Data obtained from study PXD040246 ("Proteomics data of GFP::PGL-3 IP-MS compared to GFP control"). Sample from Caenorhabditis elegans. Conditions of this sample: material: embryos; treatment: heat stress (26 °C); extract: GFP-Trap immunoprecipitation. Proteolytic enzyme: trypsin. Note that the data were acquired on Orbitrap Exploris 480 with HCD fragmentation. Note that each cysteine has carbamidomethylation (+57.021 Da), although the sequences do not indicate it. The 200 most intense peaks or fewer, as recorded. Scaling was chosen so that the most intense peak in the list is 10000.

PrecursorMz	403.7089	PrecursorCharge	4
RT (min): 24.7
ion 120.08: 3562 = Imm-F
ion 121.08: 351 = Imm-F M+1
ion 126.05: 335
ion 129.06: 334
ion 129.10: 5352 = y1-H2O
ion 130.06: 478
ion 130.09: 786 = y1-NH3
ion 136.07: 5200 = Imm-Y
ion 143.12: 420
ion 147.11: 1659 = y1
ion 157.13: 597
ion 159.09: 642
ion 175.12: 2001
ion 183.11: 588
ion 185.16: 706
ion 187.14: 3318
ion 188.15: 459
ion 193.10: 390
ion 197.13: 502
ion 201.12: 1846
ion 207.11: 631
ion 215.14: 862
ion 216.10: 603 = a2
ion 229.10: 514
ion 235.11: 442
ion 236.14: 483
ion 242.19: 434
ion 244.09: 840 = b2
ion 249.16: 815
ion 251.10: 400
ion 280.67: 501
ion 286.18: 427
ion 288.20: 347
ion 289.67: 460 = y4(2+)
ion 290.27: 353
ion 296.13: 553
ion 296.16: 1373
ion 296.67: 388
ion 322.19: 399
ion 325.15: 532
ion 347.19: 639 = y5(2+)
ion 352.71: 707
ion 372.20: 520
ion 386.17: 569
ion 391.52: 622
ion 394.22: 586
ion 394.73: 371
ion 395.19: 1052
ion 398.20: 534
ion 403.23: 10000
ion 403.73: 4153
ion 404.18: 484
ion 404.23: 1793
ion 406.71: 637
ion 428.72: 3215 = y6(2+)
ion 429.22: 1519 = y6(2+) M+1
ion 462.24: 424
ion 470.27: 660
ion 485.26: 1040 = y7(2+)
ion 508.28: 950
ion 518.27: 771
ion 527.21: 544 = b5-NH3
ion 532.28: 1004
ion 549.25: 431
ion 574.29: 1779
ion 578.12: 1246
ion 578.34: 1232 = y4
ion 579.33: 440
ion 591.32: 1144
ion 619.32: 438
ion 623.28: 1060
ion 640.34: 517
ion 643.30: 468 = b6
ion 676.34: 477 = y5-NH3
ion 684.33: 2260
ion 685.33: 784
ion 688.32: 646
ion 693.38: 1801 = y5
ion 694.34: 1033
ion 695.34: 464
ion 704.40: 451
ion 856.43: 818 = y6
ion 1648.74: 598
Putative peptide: NEKGDVIYDQFRK
Confidence: 99%
Modifications: none; Chemical formula: C71H110N20O23; Mass error: +0.8 ppm; Cleavages seen: 6 of 12; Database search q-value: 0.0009; Organism: Caenorhabditis elegans; Neutral mass: 1610.806 Da; Stretches of unproven order: N1-E2, K3-V6, Q10-R12